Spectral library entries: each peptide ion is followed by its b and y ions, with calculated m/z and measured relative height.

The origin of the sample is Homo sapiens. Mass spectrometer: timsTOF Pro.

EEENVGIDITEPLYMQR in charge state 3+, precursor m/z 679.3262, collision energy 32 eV
ion 1326.6060: 5 <b12>
ion 1100.5106: 39 <b10>
ion 1037.5084: 34 <y8>
ion 999.4630: 31 <b9>
ion 953.9644: 33 <y16 2+>
ion 936.4608: 29 <y7>
ion 886.3788: 12 <b8>
ion 807.4182: 100 <y6>
ion 771.3519: 51 <b7>
ion 710.3654: 35 <y5>
ion 658.2679: 40 <b6>
ion 601.2464: 37 <b5>
ion 597.2814: 22 <y4>
ion 502.1780: 26 <b4>
ion 468.7340: 31 <y7 2+>
ion 434.2180: 46 <y3>
ion 404.2127: 47 <y6 2+>
ion 388.1350: 52 <b3>
ion 303.1775: 19 <y2>

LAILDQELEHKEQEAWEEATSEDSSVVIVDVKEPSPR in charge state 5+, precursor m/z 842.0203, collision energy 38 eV
ion 1424.8108: 11 <y13>
ion 1238.7103: 29 <y11>
ion 1162.6102: 23 <b10>
ion 1139.6418: 32 <y10>
ion 1137.0608: 32 <y21 2+>
ion 1132.0475: 22 <b19 2+>
ion 1096.5289: 50 <b18 2+>
ion 1072.5396: 41 <y20 2+>
ion 1032.0077: 27 <b17 2+>
ion 1026.5579: 26 <y9>
ion 1025.5514: 27 <b9>
ion 1008.0182: 4 <y19 2+>
ion 972.4996: 37 <y18 2+>
ion 967.4863: 47 <b16 2+>
ion 927.4894: 10 <y8>
ion 921.9758: 6 <y17 2+>
ion 878.4598: 46 <y16 2+>
ion 838.9282: 36 <b14 2+>
ion 813.9385: 23 <y15 2+>
ion 812.4625: 28 <y7>
ion 783.4247: 34 <b7>
ion 774.4069: 12 <b13 2+>
ion 756.4250: 39 <y14 2+>
ion 713.3940: 29 <y6>
ion 712.9090: 66 <y13 2+>
ion 654.3821: 28 <b6>
ion 619.8588: 64 <y11 2+>
ion 585.2991: 24 <y5>
ion 570.3246: 41 <y10 2+>
ion 526.3235: 34 <b5>
ion 513.7825: 47 <y9 2+>
ion 456.2565: 100 <y4>
ion 411.2966: 26 <b4>
ion 298.2125: 36 <b3>
ion 272.1717: 20 <y2>

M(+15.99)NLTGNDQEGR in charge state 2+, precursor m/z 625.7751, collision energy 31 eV
ion 989.4647: 40 <y9>
ion 876.3806: 56 <y8>
ion 775.3329: 61 <y7>
ion 718.3115: 31 <y6>
ion 604.2686: 70 <y5>
ion 489.2416: 100 <y4>
ion 476.2173: 31 <b4>
ion 375.1697: 35 <b3>
ion 232.1404: 49 <y2>

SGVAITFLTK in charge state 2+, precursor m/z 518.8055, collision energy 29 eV
ion 949.5717: 6 <y9>
ion 793.4818: 94 <y7>
ion 722.4447: 100 <y6>
ion 609.3607: 60 <y5>
ion 508.3130: 18 <y4>
ion 361.2445: 48 <y3>
ion 315.1663: 15 <b4>
ion 248.1605: 22 <y2>
ion 244.1292: 25 <b3>

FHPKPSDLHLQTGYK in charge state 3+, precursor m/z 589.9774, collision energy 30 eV
ion 1258.6426: 5 <y11>
ion 1074.5579: 22 <y9>
ion 959.5309: 26 <y8>
ion 922.4781: 45 <b8>
ion 846.4468: 67 <y7>
ion 811.4097: 26 <b14 2+>
ion 809.3940: 44 <b7>
ion 742.3988: 70 <y13 2+>
ion 729.8781: 48 <b13 2+>
ion 709.3879: 35 <y6>
ion 693.8724: 38 <y12 2+>
ion 629.8250: 100 <y11 2+>
ion 607.3351: 25 <b5>
ion 596.3038: 61 <y5>
ion 586.8142: 88 <b10 2+>
ion 581.2986: 53 <y10 2+>
ion 537.7825: 5 <y9 2+>
ion 480.2691: 50 <y8 2+>
ion 468.2453: 49 <y4>
ion 423.7271: 45 <y7 2+>
ion 367.1976: 52 <y3>
ion 285.1346: 62 <b2>

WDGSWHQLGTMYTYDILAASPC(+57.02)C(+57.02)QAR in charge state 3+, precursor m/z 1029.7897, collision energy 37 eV
ion 1361.6300: 28 <y12>
ion 1299.5575: 26 <b11>
ion 1246.6031: 38 <y11>
ion 1168.5171: 48 <b10>
ion 1160.0320: 86 <y20 2+>
ion 1149.0203: 68 <b20 2+>
ion 1133.5190: 8 <y10>
ion 1105.5043: 6 <b19 2+>
ion 1069.9857: 46 <b18 2+>
ion 1034.4670: 68 <b17 2+>
ion 1020.4349: 70 <y9>
ion 1010.4479: 68 <b8>
ion 977.9250: 41 <b16 2+>
ion 960.4261: 24 <y16 2+>
ion 949.3978: 52 <y8>
ion 921.3831: 35 <b15 2+>
ion 878.3607: 44 <y7>
ion 791.3287: 100 <y6>
ion 782.3379: 25 <b13 2+>
ion 694.2759: 41 <y5>
ion 632.2463: 54 <b5>
ion 584.7621: 77 <b10 2+>
ion 567.2631: 22 <y10 2+>
ion 510.7211: 63 <y9 2+>
ion 475.2026: 63 <y8 2+>
ion 439.6840: 66 <y7 2+>
ion 396.1680: 54 <y6 2+>
ion 374.2146: 83 <y3>

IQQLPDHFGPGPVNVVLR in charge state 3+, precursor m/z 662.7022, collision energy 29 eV
ion 1291.7269: 17 <y12>
ion 1190.5953: 30 <b11>
ion 1154.6681: 31 <y11>
ion 1036.5211: 21 <b9>
ion 1007.5997: 31 <y10>
ion 950.5782: 31 <y9>
ion 937.0076: 27 <y17 2+>
ion 872.9783: 47 <y16 2+>
ion 853.5254: 24 <y8>
ion 808.9490: 48 <y15 2+>
ion 796.5040: 38 <y7>
ion 752.4070: 100 <y14 2+>
ion 699.4512: 46 <y6>
ion 600.3828: 25 <y5>
ion 595.8013: 27 <b11 2+>
ion 577.8376: 33 <y11 2+>
ion 486.3398: 23 <y4>
ion 483.2926: 63 <b4>
ion 475.7927: 65 <y9 2+>
ion 416.7192: 38 <b7 2+>
ion 398.7556: 28 <y7 2+>
ion 387.2714: 33 <y3>
ion 370.2085: 57 <b3>
ion 288.2030: 31 <y2>
ion 242.1499: 27 <b2>

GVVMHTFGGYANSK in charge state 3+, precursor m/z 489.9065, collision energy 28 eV
ion 1212.5466: 30 <y11>
ion 1081.5061: 24 <y10>
ion 944.4472: 28 <y9>
ion 843.3995: 18 <y8>
ion 829.4025: 13 <b8>
ion 696.3311: 39 <y7>
ion 656.3112: 27 <y12 2+>
ion 639.3097: 42 <y6>
ion 625.3126: 45 <b6>
ion 606.7770: 75 <y11 2+>
ion 582.2882: 24 <y5>
ion 541.2567: 100 <y10 2+>
ion 419.2249: 36 <y4>
ion 348.1877: 24 <y3>
ion 256.1656: 21 <b3>
ion 234.1448: 28 <y2>

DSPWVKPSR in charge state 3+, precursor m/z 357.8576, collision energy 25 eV
ion 772.4464: 81 <y6>
ion 586.3671: 100 <y5>
ion 487.2987: 97 <y4>
ion 359.2037: 59 <y3>
ion 262.1510: 85 <y2>

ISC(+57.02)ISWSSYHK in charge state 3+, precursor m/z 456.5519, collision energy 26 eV
ion 1007.4945: 75 <y8>
ion 894.4105: 100 <y7>
ion 807.3784: 20 <y6>
ion 621.2991: 75 <y5>
ion 447.7089: 57 <y7 2+>
ion 447.2350: 61 <y3>

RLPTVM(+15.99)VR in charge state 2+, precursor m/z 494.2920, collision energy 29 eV
ion 831.4757: 87 <y7>
ion 718.3916: 56 <y6>
ion 714.3967: 48 <b6>
ion 567.3613: 60 <b5>
ion 520.2912: 60 <y4>
ion 468.2929: 94 <b4>
ion 274.1874: 100 <y2>